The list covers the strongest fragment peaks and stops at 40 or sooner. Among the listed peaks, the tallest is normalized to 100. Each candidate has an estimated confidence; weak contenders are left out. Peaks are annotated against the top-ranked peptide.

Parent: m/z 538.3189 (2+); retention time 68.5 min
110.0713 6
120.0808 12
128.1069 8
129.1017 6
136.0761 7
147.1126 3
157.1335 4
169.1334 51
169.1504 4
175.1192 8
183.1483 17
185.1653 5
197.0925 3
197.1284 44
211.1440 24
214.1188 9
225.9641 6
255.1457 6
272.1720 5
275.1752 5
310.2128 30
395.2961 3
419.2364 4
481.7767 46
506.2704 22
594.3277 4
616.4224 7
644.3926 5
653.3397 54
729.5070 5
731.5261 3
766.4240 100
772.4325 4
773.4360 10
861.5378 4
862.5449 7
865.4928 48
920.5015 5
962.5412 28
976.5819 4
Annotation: y1 +R (175.1192), y2 +P (272.1720), y3 +F (419.2364), y4 +S (506.2704), y5 +F (653.3397), y6 +L (766.4240), y7 +V (865.4928), y8 +P (962.5412), y8++ (481.7767), b2 +IP (211.1440), b3 +V (310.2128), y2-NH3 (255.1457), a2 (183.1483), int PV-CO (169.1334), int PV (197.1284), imm. F (120.0808)
Proposed peptide: IPVLFSFPR
Conf.: very high, 99%
Modified residues: none | Formula: C54H82N12O11 | Bonds covered: 8 of 8 | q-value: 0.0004 | Neutral mass: 1074.623 Da

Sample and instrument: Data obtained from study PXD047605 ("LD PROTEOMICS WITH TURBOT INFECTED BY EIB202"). Sample from Scophthalmus maximus. Sample details: material: liver lipid droplets; time: 48 hours post-injection; treatment: PBS injection (control). Proteins were subjected to digestion with trypsin. The instrument was Q Exactive HF, and the fragmentation method was HCD.